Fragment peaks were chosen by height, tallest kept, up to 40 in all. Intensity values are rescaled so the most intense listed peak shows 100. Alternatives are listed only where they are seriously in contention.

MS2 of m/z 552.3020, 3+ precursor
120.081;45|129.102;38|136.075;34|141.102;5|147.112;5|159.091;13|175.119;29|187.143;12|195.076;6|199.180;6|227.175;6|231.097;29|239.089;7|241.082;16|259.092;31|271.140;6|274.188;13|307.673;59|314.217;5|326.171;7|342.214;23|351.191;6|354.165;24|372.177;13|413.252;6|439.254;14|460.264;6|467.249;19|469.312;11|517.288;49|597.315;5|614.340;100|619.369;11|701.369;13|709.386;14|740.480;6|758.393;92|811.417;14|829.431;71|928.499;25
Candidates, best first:
* EELLK(gg)VAGSPGWVR (prob. 0.99)
Modified residues: a diglycine remnant of ubiquitin on K5; Monoisotopic mass: 1653.8839 Da; Share of listed intensity explained: 78%; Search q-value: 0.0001; Protein: Amino acid transporter heavy chain SLC3A2 (Slc3a2, P10852); Protein positions: 60-73; Observed mass: 1653.884 Da; Stretches of unproven order: L4-K5
Fragment ions: 175.12 (y1) | 274.19 (y2) | 460.26 (y3) | 517.29 (y4) | 614.34 (y5) | 307.67 (y5²⁺) | 701.37 (y6) | 351.19 (y6²⁺) | 758.39 (y7) | 829.43 (y8) | 928.50 (y9) | 259.09 (b2) | 372.18 (b3) | 597.32 (y5-NH3) | 811.42 (y8-H2O) | 241.08 (b2-H2O) | 354.17 (b3-H2O) | 467.25 (b4-H2O) | 709.39 (b5-H2O) | 231.10 (a2) | 199.18 (LL-CO internal) | 227.18 (LL internal) | 314.22 (K(gg)V-CO internal) | 342.21 (K(gg)V internal) | 413.25 (K(gg)VA internal) | 469.31 (LLK(gg) internal) | 159.09 (W immonium)

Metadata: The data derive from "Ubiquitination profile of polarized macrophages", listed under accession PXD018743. organism=Mus musculus. Sample conditions: material: macrophages; treatment: vehicle (PBS); extract: K-ε-GG ubiquitin remnant peptide enrichment. Enzymatic digestion was performed using trypsin. For these measurements the instrument was Q Exactive and fragmentation was done by HCD.